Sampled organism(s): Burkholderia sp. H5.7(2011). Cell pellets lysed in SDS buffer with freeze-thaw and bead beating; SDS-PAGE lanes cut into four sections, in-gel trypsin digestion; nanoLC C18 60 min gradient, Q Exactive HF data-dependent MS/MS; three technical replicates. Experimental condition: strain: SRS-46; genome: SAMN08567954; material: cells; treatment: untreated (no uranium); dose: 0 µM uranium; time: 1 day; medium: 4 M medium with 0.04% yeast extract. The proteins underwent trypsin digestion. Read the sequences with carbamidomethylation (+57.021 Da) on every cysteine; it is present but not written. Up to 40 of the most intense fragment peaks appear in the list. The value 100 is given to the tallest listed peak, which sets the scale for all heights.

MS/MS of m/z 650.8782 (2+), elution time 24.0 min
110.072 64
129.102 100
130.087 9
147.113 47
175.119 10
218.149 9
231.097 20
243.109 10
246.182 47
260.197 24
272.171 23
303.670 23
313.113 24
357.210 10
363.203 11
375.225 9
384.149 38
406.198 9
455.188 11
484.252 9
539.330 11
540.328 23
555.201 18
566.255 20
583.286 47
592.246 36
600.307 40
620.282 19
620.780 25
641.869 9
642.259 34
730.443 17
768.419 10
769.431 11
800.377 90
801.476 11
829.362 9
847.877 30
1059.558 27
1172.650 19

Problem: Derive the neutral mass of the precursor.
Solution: Multiplying (m/z − 1.00728) by 2 gives a neutral mass of 1299.742 Da.

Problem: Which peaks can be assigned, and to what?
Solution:
y1 147.113
y2 246.182
y3 375.225
y7 730.443
y8 801.476
y10 1059.558
y11 1172.650
y1-H2O 129.102
y1-NH3 130.087
y3-H2O 357.210
precursor-H2O(2+) 641.869

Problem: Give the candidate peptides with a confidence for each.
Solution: KLEEAGAKVEVK [secure]

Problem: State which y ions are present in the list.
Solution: y1, y2, y3, y7, y8, y10 and y11.